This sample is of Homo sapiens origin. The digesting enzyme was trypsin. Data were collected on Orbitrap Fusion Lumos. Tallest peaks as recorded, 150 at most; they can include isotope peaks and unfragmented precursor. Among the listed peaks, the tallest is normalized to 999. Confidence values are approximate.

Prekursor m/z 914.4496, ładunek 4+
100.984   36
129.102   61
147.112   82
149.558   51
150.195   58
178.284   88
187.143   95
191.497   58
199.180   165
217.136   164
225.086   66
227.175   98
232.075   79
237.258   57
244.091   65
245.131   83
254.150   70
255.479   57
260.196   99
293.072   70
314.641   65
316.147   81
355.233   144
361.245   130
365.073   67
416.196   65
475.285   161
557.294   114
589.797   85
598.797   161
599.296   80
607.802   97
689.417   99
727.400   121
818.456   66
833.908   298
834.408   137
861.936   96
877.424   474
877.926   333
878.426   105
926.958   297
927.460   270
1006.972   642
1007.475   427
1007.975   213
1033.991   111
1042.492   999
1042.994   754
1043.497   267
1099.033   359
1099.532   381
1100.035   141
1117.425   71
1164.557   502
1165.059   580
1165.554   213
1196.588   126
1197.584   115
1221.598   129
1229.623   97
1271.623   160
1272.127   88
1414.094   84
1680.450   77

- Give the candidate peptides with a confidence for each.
  LLQDSLGGNSQTIMIAC[Carbamidomethyl]VSPSDRDFMETLNTLK (confident)

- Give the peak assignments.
  y1-H2O	129.10
y1	147.11
a2	199.18
int. IM-CO	217.14
b2	227.18
int. AC[Carbamidomethyl]	232.08
int. QD	244.09
int. IM	245.13
y2	260.20
b3	355.23
y3	361.25
y4	475.29
b5	557.29
y6	689.42
b7	727.40
y7	818.46
y14^2	833.91
y14^2 M+1	834.41
y15^2	877.42
y15^2 M+1	877.93
y15^2 M+2	878.43
y16^2	926.96
y16^2 M+1	927.46
y17^2	1006.97
y17^2 M+1	1007.48
y17^2 M+2	1007.98
y18^2	1042.49
y18^2 M+1	1042.99
y18^2 M+2	1043.50
y19^2	1099.03
y19^2 M+1	1099.53
y19^2 M+2	1100.04
y20^2	1164.56
y20^2 M+1	1165.06
y20^2 M+2	1165.55
b12-H2O	1196.59
b12-H2O M+1	1197.58
y22^2	1271.62
y22^2 M+1	1272.13